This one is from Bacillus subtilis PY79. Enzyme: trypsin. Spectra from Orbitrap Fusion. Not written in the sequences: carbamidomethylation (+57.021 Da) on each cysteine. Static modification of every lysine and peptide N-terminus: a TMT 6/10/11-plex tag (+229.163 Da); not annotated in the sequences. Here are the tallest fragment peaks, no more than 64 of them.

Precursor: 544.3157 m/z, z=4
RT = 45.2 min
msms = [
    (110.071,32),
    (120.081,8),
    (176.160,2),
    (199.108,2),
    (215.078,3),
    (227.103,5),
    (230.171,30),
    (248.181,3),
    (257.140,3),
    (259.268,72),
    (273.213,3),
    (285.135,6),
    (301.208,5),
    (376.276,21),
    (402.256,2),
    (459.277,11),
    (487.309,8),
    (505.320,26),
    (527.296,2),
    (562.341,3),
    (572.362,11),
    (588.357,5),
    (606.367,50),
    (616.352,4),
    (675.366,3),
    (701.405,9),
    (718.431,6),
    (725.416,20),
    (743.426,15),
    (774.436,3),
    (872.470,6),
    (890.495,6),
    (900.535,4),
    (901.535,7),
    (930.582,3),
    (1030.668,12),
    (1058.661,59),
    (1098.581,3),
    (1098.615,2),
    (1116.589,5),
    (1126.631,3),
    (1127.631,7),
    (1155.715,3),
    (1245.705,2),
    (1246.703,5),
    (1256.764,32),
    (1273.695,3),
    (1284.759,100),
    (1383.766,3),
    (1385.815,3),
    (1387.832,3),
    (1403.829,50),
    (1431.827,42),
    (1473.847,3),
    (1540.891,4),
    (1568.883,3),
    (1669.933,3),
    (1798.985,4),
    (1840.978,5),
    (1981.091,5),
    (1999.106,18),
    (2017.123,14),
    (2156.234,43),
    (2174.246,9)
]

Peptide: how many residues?
13 residues long.

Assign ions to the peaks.
Imm-H 110.071
Imm-F 120.081
internal-PE-CO 199.108
internal-PE 227.103
cleaved tag 230.171
internal-FH-CO 257.140
a1 273.213
internal-FH 285.135
b1 301.208
y1 376.276
b2 402.256
b3 459.277
y2-H2O 487.309
y2 505.320
b4 572.362
y3-H2O 588.357
y3 606.367
b5 701.405
y4-H2O 725.416
y4 743.426
y5 890.495
a6 1030.668
b6 1058.661
y7-H2O 1098.581
y7 1116.589
b7 1155.715
a8 1256.764
b8 1284.759
a9 1403.829
b9 1431.827
y8 1473.847
a10 1540.891
b10 1568.883
b11 1669.933
b12 1798.985
p 2174.246

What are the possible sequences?
ATGLEKPEFHTEK (99%)

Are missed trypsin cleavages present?
No.

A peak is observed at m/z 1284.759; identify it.
That's b8 at m/z 1284.759, in other words the first 8 residues (ATGLEKPE), charge 1+.

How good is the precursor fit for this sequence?
The calculated m/z comes out at 544.3161, for an error of -0.7 ppm.

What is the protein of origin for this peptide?
Uncharacterized zinc protease YmxG (ymxG, Q04805), residues 213 to 225.